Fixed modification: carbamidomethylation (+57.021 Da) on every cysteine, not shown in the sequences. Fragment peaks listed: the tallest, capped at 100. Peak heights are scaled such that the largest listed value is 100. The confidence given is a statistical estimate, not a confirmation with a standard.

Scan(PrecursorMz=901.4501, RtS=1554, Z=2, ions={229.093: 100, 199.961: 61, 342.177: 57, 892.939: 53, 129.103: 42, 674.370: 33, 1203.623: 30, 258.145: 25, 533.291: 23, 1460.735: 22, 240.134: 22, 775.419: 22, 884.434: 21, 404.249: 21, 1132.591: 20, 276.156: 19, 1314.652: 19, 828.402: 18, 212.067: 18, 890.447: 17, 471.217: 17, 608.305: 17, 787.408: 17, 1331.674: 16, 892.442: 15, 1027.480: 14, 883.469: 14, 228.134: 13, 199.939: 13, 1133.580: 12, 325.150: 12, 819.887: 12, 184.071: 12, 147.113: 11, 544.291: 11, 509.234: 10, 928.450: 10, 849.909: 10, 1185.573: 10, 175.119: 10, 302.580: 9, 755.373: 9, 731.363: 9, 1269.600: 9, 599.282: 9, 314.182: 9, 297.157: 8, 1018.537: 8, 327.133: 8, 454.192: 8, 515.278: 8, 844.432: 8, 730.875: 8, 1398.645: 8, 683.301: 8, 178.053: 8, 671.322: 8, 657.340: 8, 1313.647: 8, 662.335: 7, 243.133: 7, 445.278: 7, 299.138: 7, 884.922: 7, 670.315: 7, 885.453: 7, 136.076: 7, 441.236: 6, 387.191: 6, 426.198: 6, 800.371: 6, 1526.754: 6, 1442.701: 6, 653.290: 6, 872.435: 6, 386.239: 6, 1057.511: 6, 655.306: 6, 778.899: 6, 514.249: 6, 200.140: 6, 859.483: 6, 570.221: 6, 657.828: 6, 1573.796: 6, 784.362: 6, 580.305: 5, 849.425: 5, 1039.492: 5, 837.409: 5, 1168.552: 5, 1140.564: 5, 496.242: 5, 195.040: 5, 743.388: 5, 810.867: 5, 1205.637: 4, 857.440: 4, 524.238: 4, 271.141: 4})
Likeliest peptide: NNLEQANKDLEEKEK
Confidence: confident, 99%
Alternative assignments: nothing close
PTMs: none; Precursor error: +0.2 ppm; Intensity explained: 64%; Bonds covered: 14 of 14; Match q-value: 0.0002; Protein's organism: Tenebrio molitor; Measured neutral mass: 1800.886 Da
Fragment assignments: 129.10 -> y1-H2O; 147.11 -> y1; 200.14 -> internal-NL-CO; 212.07 -> b2-NH3; 228.13 -> internal-NL; 229.09 -> b2; 243.13 -> internal-LE; 258.15 -> y2-H2O; 276.16 -> y2; 314.18 -> a3; 325.15 -> b3-NH3; 342.18 -> b3; 386.24 -> y3-H2O; 404.25 -> y3; 454.19 -> b4-NH3; 471.22 -> b4; 514.25 -> b9²⁺; 515.28 -> y4-H2O; 533.29 -> y4; 599.28 -> b5; 653.29 -> b6-NH3; 657.34 -> y11-H2O²⁺; 657.83 -> y11-NH3²⁺; 662.34 -> y5; 670.32 -> b6; 730.88 -> y12²⁺; 755.37 -> b13-NH3²⁺; 775.42 -> y6; 778.90 -> y13-NH3²⁺; 784.36 -> b7; 787.41 -> y13²⁺; 819.89 -> b14-NH3²⁺; 828.40 -> b14²⁺; 844.43 -> y14²⁺; 872.44 -> y7-H2O; 890.45 -> y7; 892.44 -> precursor-H2O²⁺; 892.94 -> precursor-NH3²⁺; 1018.54 -> y8; 1027.48 -> b9; 1132.59 -> y9; 1140.56 -> b10; 1203.62 -> y10; 1269.60 -> b11; 1313.65 -> y11-H2O; 1314.65 -> y11-NH3; 1331.67 -> y11; 1398.65 -> b12; 1442.70 -> y12-H2O; 1460.74 -> y12; 1526.75 -> b13; 1573.80 -> y13

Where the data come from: Source organism: Tenebrio molitor. Conditions of this sample: material: ovary; time: 1 days post-eclosion. Protease: trypsin. The instrument in this experiment was Q Exactive HF; ions were fragmented by HCD.